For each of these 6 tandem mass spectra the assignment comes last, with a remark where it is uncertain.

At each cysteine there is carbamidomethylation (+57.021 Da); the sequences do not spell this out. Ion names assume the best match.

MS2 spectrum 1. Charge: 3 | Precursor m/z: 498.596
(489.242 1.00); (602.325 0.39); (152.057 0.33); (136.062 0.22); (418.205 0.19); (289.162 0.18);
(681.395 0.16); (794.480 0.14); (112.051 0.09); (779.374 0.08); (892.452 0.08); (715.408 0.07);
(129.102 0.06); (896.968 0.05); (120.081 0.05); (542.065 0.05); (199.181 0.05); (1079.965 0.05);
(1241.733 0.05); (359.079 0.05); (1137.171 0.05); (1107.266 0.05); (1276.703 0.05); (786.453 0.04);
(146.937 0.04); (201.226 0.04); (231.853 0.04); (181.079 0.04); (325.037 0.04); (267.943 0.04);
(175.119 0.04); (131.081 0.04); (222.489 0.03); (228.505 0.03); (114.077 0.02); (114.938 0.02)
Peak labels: 175.119 y1, 289.162 y2, 418.205 y3, 489.242 y4, 602.325 y5, 715.408 y6, 786.453 y7, 779.374 b7, 892.452 b8, 681.395 b7-H3PO4, 794.480 b8-H3PO4
Likeliest peptide: TKS(+79.97)PTLALIAENR
Estimated confidence: leaning
Other possibilities: T(+79.97)KSPTLALIAENR, doubtful; TKSPT(+79.97)LALIAENR, doubtful
The doubt is over which residue is modified.

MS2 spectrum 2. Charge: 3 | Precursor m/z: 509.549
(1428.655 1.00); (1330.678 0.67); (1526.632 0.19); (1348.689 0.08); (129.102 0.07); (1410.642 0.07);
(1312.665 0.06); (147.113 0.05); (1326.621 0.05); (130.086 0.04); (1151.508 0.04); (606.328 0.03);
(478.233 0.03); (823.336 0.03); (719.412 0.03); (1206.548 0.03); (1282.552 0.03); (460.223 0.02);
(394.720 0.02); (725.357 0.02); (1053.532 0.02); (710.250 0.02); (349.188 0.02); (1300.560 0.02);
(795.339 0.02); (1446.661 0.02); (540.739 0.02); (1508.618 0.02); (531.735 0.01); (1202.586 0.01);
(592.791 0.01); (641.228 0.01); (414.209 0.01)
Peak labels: 147.113 y1, 349.188 y3, 478.233 y4, 606.328 y5, 719.412 y6, 641.228 b5, 129.102 y1-H2O, 130.086 y1-NH3, 460.223 y4-H2O, 394.720 y7-H3PO4 2+, 414.209 b4-H3PO4, 710.250 b6-H3PO4, 823.336 b7-H3PO4, 540.739 b9-H3PO4 2+, 1151.508 b10-H3PO4, 1282.552 b11-H3PO4, 1526.632 parent
Likeliest peptide: S(+79.97)RSTES(+79.97)IKEAMK
Estimated confidence: tentative
Other possibilities: SRS(+79.97)TES(+79.97)IKEAMK, doubtful; SRST(+79.97)ES(+79.97)IKEAMK, doubtful
The doubt is over which residue is modified.

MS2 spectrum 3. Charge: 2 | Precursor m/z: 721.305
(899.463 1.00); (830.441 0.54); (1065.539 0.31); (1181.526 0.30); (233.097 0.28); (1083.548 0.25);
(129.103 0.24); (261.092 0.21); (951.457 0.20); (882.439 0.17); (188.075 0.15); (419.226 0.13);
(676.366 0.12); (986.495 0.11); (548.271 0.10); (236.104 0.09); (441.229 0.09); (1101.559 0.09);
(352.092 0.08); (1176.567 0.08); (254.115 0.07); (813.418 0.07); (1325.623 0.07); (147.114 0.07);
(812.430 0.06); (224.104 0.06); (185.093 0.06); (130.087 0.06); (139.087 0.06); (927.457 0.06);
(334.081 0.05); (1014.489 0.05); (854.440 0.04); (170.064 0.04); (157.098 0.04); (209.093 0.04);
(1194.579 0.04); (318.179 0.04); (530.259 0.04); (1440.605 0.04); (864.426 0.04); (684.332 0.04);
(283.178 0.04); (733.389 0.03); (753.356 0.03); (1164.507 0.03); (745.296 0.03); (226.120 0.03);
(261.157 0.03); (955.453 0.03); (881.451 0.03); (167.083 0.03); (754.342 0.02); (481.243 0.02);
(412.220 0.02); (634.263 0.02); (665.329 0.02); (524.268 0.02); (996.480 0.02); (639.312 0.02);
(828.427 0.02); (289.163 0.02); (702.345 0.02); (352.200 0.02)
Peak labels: 147.114 y1, 261.157 y2, 318.179 y3, 419.226 y4, 548.271 y5, 676.366 y6, 733.389 y7, 830.441 y8, 1181.526 y11, 261.092 b2, 129.103 y1-H2O, 130.087 y1-NH3, 530.259 y5-H2O, 812.430 y8-H2O, 813.418 y8-NH3, 899.463 y9-H3PO4, 986.495 y10-H3PO4, 1083.548 y11-H3PO4, 1164.507 y11-NH3, 233.097 a2, 157.098 int PS-CO, 167.083 int PS-H2O, 185.093 int PS, 283.178 int PGK, 334.081 int PSS(+79.97)-H2O, 352.092 int PSS(+79.97), 412.220 int PGKE, 634.263 int PSS(+79.97)PGK
Likeliest peptide: MEPSS(+79.97)PGKETGNK
Estimated confidence: fairly confident
Other possibilities: MEPS(+79.97)SPGKETGNK, doubtful
The doubt is over which residue is modified.

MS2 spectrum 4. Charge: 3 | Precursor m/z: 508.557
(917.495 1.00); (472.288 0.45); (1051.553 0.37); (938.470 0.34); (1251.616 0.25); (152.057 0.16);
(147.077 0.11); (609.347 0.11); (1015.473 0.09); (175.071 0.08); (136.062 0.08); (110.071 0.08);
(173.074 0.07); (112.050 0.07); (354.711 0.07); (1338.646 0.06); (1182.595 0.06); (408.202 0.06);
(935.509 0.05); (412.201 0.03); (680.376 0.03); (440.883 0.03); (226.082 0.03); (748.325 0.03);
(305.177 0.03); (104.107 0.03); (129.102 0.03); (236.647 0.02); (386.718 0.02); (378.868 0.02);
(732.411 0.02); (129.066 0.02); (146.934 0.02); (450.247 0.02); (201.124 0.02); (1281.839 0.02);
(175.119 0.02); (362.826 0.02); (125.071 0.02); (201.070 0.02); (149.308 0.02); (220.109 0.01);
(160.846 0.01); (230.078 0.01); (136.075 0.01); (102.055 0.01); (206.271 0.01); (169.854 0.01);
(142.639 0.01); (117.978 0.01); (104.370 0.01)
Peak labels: 175.119 y1, 472.288 y4, 236.647 y4 2+, 609.347 y5, 305.177 y5 2+, 354.711 y6 2+, 938.470 y8, 1051.553 y9, 1182.595 y10, 175.071 b2, 1251.616 y11-H3PO4, 1338.646 y12-H3PO4, 147.077 a2, 201.124 int TV, 110.071 Imm-H
Likeliest peptide: SSS(+79.97)MIDDVHPTVR
Estimated confidence: fairly confident

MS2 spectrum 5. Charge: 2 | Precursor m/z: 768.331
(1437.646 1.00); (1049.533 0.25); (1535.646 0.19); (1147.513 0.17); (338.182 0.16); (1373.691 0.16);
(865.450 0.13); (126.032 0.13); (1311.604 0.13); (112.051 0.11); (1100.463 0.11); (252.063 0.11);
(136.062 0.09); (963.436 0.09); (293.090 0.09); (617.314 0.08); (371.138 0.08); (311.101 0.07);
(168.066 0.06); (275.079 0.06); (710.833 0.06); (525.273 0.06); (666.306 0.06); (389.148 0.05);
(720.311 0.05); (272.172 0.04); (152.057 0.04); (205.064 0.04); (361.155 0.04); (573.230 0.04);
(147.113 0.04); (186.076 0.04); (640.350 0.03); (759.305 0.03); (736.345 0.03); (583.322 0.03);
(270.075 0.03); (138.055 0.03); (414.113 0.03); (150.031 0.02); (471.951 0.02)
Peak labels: 147.113 y1, 963.436 y9, 1147.513 y11, 666.306 y13 2+, 205.064 b2, 389.148 b4, 573.230 b6, 583.322 y6-H3PO4, 720.311 y7-H2O, 865.450 y9-H3PO4, 1049.533 y11-H3PO4, 525.273 y11-H3PO4 2+, 617.314 y13-H3PO4 2+, 371.138 b4-H2O, 361.155 a4, 1535.646 parent
Likeliest peptide: M(+15.99)GPSPSPQGPGS(+79.97)NVK
Estimated confidence: fairly confident

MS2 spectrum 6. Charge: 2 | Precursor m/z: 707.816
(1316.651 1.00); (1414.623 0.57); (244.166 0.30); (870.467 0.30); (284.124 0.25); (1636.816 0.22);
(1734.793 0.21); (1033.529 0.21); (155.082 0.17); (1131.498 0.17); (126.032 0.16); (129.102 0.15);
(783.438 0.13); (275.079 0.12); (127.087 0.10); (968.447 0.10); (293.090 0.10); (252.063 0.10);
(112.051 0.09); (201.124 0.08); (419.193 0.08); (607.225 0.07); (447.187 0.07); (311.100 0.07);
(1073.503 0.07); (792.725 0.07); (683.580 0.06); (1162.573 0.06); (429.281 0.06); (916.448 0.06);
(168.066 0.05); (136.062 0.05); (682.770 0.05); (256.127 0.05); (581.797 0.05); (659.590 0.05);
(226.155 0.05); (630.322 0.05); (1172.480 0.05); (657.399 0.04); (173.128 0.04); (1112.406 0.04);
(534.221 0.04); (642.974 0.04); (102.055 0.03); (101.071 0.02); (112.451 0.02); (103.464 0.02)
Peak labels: 244.166 y2, 429.281 y4, 657.399 y6, 968.447 y9, 1131.498 y10, 155.082 b2, 284.124 b3, 447.187 b4, 534.221 b5, 129.102 y1-H2O, 226.155 y2-H2O, 783.438 y8-H3PO4, 870.467 y9-H3PO4, 1033.529 y10-H3PO4, 1162.573 y11-H3PO4, 581.797 y11-H3PO4 2+, 630.322 y12-H3PO4 2+, 1073.503 b11-H3PO4, 127.087 a2, 256.127 a3, 419.193 a4, 1414.623 parent, 102.055 Imm-E
Likeliest peptide: GPEYSGS(+79.97)IDGKPK
Estimated confidence: confident

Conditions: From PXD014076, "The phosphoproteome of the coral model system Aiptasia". The sample was taken from Exaiptasia diaphana. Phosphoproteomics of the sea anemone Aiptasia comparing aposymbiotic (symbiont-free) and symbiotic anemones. Proteins were digested with trypsin. Peaks come from MaxQuant's processed lists, in which most multiply charged fragments are given as 1+.